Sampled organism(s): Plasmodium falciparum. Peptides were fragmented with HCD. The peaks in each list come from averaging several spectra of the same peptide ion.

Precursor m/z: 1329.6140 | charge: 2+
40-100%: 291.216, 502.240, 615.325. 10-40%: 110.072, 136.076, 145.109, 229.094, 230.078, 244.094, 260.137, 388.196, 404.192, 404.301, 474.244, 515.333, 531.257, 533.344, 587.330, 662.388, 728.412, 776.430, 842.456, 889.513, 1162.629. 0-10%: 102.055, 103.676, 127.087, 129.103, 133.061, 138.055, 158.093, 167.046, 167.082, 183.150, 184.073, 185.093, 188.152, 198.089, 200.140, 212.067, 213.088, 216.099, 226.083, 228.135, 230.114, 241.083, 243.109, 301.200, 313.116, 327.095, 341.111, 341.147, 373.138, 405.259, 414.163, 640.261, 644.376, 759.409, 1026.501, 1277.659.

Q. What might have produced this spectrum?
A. [iTRAQ4plex]-DQNILNS[Phospho]DQEDC[Carbamidomethyl]LINEELK[iTRAQ4plex]
Probability correct: 0.99

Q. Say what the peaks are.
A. Imm-E 102.055 | whole tag 145.109 | NI-CO internal 200.140 | DQ-CO internal 216.099 | NI internal 228.135 | QN internal 243.109 | DQ internal 244.094 | b1 260.137 | y1 291.216 | DQE internal 373.138 | b2 388.196 | y2 404.301 | a3 474.244 | b3 502.240 | y3-H2O 515.333 | y3 533.344 | a4 587.330 | b4 615.325 | y4-H2O 644.376 | y4 662.388 | b5 728.412 | y5-NH3 759.409 | y5 776.430 | b6 842.456 | y6 889.513 | b8-H3PO4 1026.501 | y8 1162.629 | y9 1277.659

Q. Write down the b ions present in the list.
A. b1, b2, b3, b4, b5 and b6.

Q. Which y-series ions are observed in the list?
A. y1, y2, y3, y4, y5, y6, y8 and y9.